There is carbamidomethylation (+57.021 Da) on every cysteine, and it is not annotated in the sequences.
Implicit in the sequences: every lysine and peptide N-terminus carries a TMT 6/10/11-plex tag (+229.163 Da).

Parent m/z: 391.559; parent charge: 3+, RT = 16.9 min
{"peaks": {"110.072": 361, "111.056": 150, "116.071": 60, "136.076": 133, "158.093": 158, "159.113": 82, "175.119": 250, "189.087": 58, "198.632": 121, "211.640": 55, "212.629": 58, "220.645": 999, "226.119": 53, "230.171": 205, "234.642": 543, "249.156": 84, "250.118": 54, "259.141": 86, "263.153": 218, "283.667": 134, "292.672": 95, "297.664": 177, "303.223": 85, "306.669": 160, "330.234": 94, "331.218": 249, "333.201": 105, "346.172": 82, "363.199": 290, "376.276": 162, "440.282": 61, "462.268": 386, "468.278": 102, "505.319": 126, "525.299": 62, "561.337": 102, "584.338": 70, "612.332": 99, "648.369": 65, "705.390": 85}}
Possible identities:
- THGSVVSTR | 99%
Calculated mass: 1171.6512 Da
Backbone bonds with an ion: 7 of 8
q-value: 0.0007
From protein: Fatty acid-binding protein, heart (Fabp3, P11404)
Location: 119-127
Measured neutral mass: 1171.655 Da
Specificity: one end was not made by the enzyme
Fragment matches: 175.119 (y1); 363.199 (y3); 462.268 (y4); 561.337 (y5); 648.369 (y6); 705.390 (y7); 331.218 (b1); 468.278 (b2); 234.642 (b2^2+); 525.299 (b3); 263.153 (b3^2+); 612.332 (b4); 306.669 (b4^2+); 158.093 (y1-NH3); 259.141 (y2-NH3); 346.172 (y3-NH3); 297.664 (b4-H2O^2+); 303.223 (a1); 440.282 (a2); 584.338 (a4); 189.087 (ST internal); 110.072 (imm. H); 230.171 (whole tag)

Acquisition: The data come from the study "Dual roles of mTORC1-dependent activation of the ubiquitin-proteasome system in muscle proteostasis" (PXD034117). The sample was obtained from Mus musculus. Sample conditions: material: skeletal muscle. Proteins were proteolysed with trypsin. MS used: Q Exactive HF.